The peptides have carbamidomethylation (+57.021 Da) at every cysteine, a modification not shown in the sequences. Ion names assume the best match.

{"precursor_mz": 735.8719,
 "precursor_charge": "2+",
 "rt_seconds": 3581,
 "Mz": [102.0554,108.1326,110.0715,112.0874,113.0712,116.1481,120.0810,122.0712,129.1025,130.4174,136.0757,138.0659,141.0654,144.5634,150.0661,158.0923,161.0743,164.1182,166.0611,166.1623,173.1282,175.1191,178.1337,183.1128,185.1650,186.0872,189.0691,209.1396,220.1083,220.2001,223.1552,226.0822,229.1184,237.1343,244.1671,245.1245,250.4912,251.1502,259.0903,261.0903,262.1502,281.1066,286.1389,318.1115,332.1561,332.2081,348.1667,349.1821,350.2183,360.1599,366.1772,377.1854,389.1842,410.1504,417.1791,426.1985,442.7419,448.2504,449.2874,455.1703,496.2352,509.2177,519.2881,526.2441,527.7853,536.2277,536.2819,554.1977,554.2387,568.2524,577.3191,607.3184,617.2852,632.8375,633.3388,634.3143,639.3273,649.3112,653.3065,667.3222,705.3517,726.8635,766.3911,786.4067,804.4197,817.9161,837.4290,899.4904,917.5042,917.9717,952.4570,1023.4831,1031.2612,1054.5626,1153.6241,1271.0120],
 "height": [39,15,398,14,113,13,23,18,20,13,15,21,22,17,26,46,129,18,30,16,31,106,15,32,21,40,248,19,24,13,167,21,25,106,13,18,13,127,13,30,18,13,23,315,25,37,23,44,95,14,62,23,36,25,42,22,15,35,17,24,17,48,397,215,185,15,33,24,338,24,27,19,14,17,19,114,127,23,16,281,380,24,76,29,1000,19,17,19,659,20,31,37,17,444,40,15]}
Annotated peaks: 175.1191 is y1; 262.1502 is y2; 349.1821 is y3; 448.2504 is y4; 519.2881 is y5; 634.3143 is y6; 705.3517 is y7; 804.4197 is y8; 917.5042 is y9; 1054.5626 is y10; 527.7853 is y10^2; 1153.6241 is y11; 577.3191 is y11^2; 189.0691 is b2; 318.1115 is b3; 417.1791 is b4; 554.2387 is b5; 667.3222 is b6; 766.3911 is b7; 837.4290 is b8; 952.4570 is b9; 1023.4831 is b10; 158.0923 is y1-17; 245.1245 is y2-17; 332.1561 is y3-17; 617.2852 is y6-17; 786.4067 is y8-18; 899.4904 is y9-18; 632.8375 is y12-18^2; 536.2277 is b5-18; 649.3112 is b6-18; 161.0743 is a2; 389.1842 is a4; 526.2441 is a5; 639.3273 is a6; 726.8635 is p-18^2; 209.1396 is VH-28 internal; 223.1552 is HI-28 internal; 229.1184 is EV internal; 237.1343 is VH internal; 251.1502 is HI internal; 261.0903 is ME internal; 286.1389 is VAD internal; 348.1667 is EVH-18 internal; 350.2183 is VHI internal; 360.1599 is MEV internal; 366.1772 is EVH internal; 449.2874 is VHIV internal; 102.0554 is imm E; 110.0715 is imm H; 112.0874 is imm R-17; 633.3388 is y12-18^2 isotope
Putative peptide: GMEVHIVADAVSSR
Reliability: 0.99
Elemental formula: C61H103N19O21S
Cleavages seen: 12 of 13
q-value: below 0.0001
Taxon: Dicentrarchus labrax
Observed mass: 1469.729 Da
Residues whose order the peaks leave open: G1-M2

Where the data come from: organism=Dicentrarchus labrax. Sample conditions: material: liver; time: 85 days of feeding. The digest was prepared with trypsin. Instrument used: Q Exactive.